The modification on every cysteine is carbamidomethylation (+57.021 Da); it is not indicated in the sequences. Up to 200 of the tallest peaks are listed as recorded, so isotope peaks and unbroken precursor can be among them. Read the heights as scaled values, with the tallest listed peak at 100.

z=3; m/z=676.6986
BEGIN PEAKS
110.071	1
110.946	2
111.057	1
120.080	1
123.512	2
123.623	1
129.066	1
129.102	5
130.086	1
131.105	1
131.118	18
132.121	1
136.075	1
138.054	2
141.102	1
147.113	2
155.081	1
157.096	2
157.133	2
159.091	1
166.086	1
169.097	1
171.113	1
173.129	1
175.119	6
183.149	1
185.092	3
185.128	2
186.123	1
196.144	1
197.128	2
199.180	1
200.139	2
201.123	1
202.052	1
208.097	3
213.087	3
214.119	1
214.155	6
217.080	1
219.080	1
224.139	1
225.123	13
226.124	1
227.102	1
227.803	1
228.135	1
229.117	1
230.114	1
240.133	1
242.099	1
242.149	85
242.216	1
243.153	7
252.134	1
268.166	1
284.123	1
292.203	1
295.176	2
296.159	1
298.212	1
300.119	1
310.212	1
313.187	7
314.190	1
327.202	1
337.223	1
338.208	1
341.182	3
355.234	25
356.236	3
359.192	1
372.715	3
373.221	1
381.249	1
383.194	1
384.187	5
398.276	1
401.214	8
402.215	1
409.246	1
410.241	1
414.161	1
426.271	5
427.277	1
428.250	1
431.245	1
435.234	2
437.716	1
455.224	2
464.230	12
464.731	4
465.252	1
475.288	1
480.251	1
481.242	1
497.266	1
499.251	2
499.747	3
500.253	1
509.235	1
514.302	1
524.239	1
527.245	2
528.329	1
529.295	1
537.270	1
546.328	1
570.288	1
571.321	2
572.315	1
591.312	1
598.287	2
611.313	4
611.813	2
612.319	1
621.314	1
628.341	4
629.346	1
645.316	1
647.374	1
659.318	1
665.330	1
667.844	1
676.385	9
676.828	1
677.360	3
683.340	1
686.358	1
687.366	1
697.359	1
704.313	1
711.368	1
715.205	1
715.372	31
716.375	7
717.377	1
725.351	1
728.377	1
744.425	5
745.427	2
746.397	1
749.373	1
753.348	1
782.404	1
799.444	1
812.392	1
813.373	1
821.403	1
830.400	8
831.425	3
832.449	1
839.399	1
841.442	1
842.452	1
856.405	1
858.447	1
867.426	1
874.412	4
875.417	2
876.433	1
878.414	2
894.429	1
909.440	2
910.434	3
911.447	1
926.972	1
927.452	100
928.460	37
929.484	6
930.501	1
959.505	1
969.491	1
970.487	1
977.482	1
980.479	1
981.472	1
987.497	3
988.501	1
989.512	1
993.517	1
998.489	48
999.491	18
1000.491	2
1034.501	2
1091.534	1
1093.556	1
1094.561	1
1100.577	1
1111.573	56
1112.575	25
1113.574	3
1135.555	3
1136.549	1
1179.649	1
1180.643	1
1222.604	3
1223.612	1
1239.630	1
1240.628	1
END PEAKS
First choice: LGKETSEELLPSPTATQVK
Chance of being right: 90%
Next best: none
Mods: none
Molecular formula: C88H150N22O32
Matched intensity: 6%
Bonds covered: 11 of 18
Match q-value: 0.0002
Protein match: NADH dehydrogenase [ubiquinone] 1 alpha subcomplex assembly factor 2 (Ndufaf2, Q59J78)
Position in protein: 111-129
Protein's organism: Mus musculus
Residues the ladder does not order: L1-G2, K3-E4, S6-E8, P11-S12, T16-V18
Assigned peaks: 929.484 [y17++] | 744.425 [y7] | 129.102 [y1-H2O] | 874.412 [b8] | 987.497 [b9] | 372.715 [y7++] | 745.427 [y7 M+1] | 875.417 [b8 M+1] | 147.113 [y1] | 988.501 [b9 M+1] | 373.221 [y7++ M+1] | 546.328 [y5] | 647.374 [y6] | 475.288 [y4] | 856.405 [b8-H2O] | 969.491 [b9-H2O] | 130.086 [y1-NH3] | 529.295 [b5] | 171.113 [b2] | 428.250 [b4] | 141.102 [b3-H2O++] | 1100.577 [b10] | 989.512 [b9 M+2] | 959.505 [a9] | 410.241 [b4-H2O] | 970.487 [b9-H2O M+1]
Probable second peptide in the scan: IQIAPDSGGLPER (2+), giving 175.119 [y1] | 242.149 [b2] | 355.234 [b3] | 401.214 [y3] | 426.271 [b4] | 571.321 [y5] | 628.341 [y6] | 715.372 [y7] | 782.404 [b8] | 830.400 [y8] | 927.452 [y9] | 998.489 [y10] | 1111.573 [y11] | 1239.630 [y12]

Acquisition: Organism(s): Mus musculus. The proteins underwent trypsin digestion. Note that the data were acquired on Orbitrap Exploris 480 with HCD fragmentation.